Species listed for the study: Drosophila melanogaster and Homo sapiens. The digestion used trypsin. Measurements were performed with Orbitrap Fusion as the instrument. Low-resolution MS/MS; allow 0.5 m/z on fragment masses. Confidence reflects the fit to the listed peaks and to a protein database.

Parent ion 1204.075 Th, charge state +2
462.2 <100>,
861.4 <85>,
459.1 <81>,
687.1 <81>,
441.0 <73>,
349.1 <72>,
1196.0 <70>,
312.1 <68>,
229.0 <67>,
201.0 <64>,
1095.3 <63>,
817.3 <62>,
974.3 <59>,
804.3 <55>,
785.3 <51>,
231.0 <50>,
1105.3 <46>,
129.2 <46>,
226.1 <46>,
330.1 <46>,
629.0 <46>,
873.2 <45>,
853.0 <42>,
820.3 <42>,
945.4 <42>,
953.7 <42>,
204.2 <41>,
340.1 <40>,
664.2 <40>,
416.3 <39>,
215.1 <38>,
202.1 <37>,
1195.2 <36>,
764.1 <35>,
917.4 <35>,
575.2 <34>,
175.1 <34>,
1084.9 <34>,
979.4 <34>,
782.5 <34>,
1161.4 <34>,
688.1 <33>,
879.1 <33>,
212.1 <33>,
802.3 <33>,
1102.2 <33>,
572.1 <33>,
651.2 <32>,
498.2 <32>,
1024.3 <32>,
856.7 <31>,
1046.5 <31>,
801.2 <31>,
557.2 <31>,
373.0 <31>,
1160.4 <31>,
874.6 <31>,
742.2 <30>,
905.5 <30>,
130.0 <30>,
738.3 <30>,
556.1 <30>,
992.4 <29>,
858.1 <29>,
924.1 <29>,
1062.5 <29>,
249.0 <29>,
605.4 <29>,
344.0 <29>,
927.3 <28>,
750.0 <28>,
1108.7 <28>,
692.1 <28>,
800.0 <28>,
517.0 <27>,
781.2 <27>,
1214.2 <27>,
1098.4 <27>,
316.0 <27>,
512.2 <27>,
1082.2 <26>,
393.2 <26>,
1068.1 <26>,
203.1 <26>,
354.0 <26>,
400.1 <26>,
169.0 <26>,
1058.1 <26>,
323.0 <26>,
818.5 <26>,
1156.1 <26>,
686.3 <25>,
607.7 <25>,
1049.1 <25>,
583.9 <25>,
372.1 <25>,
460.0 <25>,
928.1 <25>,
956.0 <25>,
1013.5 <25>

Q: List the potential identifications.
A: DLTELDLWDDDMKNQIISSR
Assignment confidence: almost certain, 99%

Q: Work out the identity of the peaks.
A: [(175.1, "y1+"), (349.1, "y3+"), (462.2, "y4+"), (575.2, "y5+"), (817.3, "y7+"), (945.4, "y8+"), (804.3, "y13++"), (229.0, "b2+"), (330.1, "b3+"), (459.1, "b4+"), (572.1, "b5+"), (686.3, "y6-NH3+"), (201.0, "a2+"), (1195.2, "p-H2O++"), (460.0, "b4+ M+1"), (818.5, "y7+ M+1")]

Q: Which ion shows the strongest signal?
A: The peak at m/z 462.2 is the ion y4+, which here means the last 4 residues (ISSR), charge 1+.

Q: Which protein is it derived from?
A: Ribonucleoside-diphosphate reductase large subunit (RnrL, P48591, Drosophila melanogaster), residues 655 to 674.

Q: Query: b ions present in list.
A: b2, b3, b4 and b5.

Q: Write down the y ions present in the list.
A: y1, y3, y4, y5, y7, y8 and y13.